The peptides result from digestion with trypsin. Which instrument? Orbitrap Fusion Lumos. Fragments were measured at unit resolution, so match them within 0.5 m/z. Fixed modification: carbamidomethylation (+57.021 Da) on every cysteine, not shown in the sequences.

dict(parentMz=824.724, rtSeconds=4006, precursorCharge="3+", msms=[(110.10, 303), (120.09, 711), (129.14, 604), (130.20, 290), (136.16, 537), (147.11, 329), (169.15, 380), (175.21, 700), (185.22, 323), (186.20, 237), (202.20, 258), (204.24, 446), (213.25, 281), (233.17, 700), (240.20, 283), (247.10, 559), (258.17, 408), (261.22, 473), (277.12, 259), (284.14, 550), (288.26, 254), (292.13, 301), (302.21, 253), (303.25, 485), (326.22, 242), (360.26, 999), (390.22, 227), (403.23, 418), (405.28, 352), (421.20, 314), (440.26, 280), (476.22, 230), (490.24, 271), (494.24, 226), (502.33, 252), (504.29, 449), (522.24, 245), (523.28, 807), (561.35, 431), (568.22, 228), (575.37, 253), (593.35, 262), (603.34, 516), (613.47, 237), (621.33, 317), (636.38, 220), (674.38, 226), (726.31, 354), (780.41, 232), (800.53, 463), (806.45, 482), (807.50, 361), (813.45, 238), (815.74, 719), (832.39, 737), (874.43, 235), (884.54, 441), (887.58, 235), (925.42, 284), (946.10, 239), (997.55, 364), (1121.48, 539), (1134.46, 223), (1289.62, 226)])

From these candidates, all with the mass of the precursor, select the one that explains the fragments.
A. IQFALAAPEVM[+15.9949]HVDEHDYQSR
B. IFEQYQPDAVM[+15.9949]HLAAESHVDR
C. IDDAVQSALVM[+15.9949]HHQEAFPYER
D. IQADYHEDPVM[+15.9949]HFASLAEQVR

It's B: IFEQYQPDAVM[+15.9949]HLAAESHVDR. Matched b and y fragment ions: 4 for A, 11 for B, 3 for C and 2 for D.

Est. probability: 99%
Annotation: 110.10 is imm(H); 120.09 is imm(F); 136.16 is imm(Y); 175.21 is y(1); 233.17 is a(2); 261.22 is b(2); 390.22 is b(3); 523.28 is y(14)+++; 568.22 is y(10)++; 613.47 is y(5); 726.31 is y(13)++; 813.45 is y(7); 832.39 is y(15)++; 884.54 is y(8); 887.58 is y(16)-H2O++; 997.55 is y(9); 1134.46 is y(10)